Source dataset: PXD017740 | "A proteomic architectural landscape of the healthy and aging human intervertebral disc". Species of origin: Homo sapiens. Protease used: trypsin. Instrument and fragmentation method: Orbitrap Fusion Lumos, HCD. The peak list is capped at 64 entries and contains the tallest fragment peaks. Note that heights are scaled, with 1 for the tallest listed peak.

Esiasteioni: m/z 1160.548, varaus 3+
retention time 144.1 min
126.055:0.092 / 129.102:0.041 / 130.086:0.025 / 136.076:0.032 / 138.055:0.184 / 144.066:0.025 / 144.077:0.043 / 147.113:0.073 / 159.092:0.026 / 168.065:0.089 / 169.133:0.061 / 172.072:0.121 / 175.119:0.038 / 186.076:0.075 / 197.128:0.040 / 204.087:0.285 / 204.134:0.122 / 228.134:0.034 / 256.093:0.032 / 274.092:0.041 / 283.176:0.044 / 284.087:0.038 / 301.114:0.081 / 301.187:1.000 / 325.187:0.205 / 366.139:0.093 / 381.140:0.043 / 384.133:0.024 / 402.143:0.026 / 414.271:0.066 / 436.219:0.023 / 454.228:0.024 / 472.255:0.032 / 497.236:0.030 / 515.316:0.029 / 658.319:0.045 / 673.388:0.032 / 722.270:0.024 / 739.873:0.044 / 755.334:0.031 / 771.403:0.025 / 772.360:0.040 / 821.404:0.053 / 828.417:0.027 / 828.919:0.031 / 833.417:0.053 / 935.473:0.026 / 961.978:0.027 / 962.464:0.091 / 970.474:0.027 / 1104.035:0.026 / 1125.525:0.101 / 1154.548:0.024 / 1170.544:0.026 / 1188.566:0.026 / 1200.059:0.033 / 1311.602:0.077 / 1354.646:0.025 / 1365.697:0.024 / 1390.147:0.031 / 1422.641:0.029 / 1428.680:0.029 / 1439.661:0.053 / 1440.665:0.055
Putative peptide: [+43.0058]-QEPVQFGEIGGHTQINYVQWYEC[+57.0215]GTTIPGK (prob. 85%)
PTMs: carbamylation on the N-terminus and carbamidomethylation on C23
Chemical formula: C155H227N41O49S
Intensity explained: 66%
Bonds covered: 15 of 29
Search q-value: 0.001
From protein: Target of Nesh-SH3 (ABI3BP, Q7Z7G0)
Species: Homo sapiens
Observed mass: 3478.622 Da
Stretches of unproven order: P3-V4, Q5-F6, G7-V18, G24-T25
Explained peaks: 129.102 [y1-H2O]; 130.086 [y1-NH3]; 136.076 [immonium Y]; 144.077 [a1]; 147.113 [y1]; 159.092 [immonium W]; 169.133 [int. PV-CO]; 172.072 [b1]; 197.128 [int. PV]; 204.134 [y2]; 228.134 [int. VQ]; 283.176 [y3-H2O]; 284.087 [b2-NH3]; 301.114 [b2]; 301.187 [y3]; 325.187 [int. PVQ]; 381.140 [b3-NH3]; 414.271 [y4]; 454.228 [int. EPVQ]; 472.255 [int. PVQF]; 497.236 [b4]; 515.316 [y5]; 658.319 [int. PVQFGE]; 673.388 [y7]; 755.334 [b6-NH3]; 772.360 [b6]; 833.417 [y8]; 962.464 [y9]; 1125.525 [y10]; 1154.548 [prec-H2O+++]; 1311.602 [y11]; 1354.646 [y24++]; 1422.641 [y12-NH3]; 1439.661 [y12]; 1440.665 [y12 isotope]